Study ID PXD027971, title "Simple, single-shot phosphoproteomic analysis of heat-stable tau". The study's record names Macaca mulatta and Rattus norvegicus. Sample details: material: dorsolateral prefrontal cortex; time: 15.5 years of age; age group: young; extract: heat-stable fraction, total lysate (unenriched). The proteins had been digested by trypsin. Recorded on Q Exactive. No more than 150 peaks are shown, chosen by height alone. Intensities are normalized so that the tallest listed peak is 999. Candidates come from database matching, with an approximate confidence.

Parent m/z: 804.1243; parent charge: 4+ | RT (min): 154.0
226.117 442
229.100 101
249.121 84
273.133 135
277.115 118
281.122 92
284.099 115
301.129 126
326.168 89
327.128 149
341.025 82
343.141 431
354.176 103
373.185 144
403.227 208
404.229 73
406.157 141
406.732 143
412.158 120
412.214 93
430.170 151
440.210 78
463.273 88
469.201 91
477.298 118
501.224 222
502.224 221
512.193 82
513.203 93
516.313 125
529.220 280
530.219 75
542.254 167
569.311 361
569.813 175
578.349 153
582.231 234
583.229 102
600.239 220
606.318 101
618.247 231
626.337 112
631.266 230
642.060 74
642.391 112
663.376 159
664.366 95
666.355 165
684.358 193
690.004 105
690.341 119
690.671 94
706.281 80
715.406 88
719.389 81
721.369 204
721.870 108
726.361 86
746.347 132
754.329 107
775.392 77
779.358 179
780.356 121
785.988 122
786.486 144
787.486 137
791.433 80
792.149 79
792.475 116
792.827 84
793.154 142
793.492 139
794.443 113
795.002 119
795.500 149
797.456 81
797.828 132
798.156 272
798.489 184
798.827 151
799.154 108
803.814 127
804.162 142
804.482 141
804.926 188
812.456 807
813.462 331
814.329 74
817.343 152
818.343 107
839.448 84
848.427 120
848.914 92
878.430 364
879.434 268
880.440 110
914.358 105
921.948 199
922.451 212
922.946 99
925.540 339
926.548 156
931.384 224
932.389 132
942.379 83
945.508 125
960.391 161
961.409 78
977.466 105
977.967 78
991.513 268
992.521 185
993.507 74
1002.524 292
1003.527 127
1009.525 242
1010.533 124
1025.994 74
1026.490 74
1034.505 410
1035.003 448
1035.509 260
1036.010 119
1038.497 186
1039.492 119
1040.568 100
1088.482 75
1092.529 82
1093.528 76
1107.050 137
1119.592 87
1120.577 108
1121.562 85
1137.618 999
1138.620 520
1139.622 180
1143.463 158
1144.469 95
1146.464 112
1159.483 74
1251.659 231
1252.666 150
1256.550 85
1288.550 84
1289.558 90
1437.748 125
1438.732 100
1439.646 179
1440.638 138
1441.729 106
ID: STSGPGMPMNWPQFEEWNPDLPHTTTKK (confident)
Modified residues: none
Molecular formula: C143H209N37O44S2
Theoretical neutral mass: 3212.4696 Da
Share of listed intensity explained: 48%
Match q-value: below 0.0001
Taxon: Macaca mulatta
Neutral mass: 3212.468 Da
Peaks accounted for:
  326.168 internal-PDL
  327.128 internal-NPD
  343.141 internal-PMN
  373.185 internal-PQF
  406.157 internal-FEE
  406.732 y7^2
  412.158 internal-EWN-H2O
  430.170 internal-EWN
  440.210 internal-NPDL
  463.273 y8^2
  469.201 b6-H2O
  477.298 y4
  502.224 internal-PQFE
  513.203 internal-WNPD
  529.220 internal-PMNW
  530.219 internal-PMNW isotope
  569.311 y10^2
  569.813 y10^2 isotope
  578.349 y5
  600.239 b7-H2O
  618.247 b7
  626.337 y11^2
  631.266 internal-PQFEE
  666.355 internal-PHTTTK
  690.004 y17^3
  690.341 y17^3 isotope
  690.671 y17^3 2nd isotope
  715.406 y6
  754.329 internal-PMNWPQ
  794.443 y7-H2O
  812.456 y7
  813.462 y7 isotope
  817.343 internal-PQFEEW
  818.343 internal-PQFEEW isotope
  921.948 y15^2
  922.451 y15^2 isotope
  922.946 y15^2 2nd isotope
  925.540 y8
  926.548 y8 isotope
  932.389 a10
  942.379 b10-H2O
  960.391 b10
  977.466 y16-NH3^2
  977.967 y16-NH3^2 isotope
  1025.994 y17-NH3^2
  1026.490 y17-NH3^2 isotope
  1034.505 y17^2
  1035.003 y17^2 isotope
  1035.509 y17^2 2nd isotope
  1036.010 y17^2 3rd isotope
  1040.568 y9
  1137.618 y10
  1138.620 y10 isotope
  1139.622 y10 2nd isotope
  1146.464 b11
  1251.659 y11
  1252.666 y11 isotope
  1437.748 y12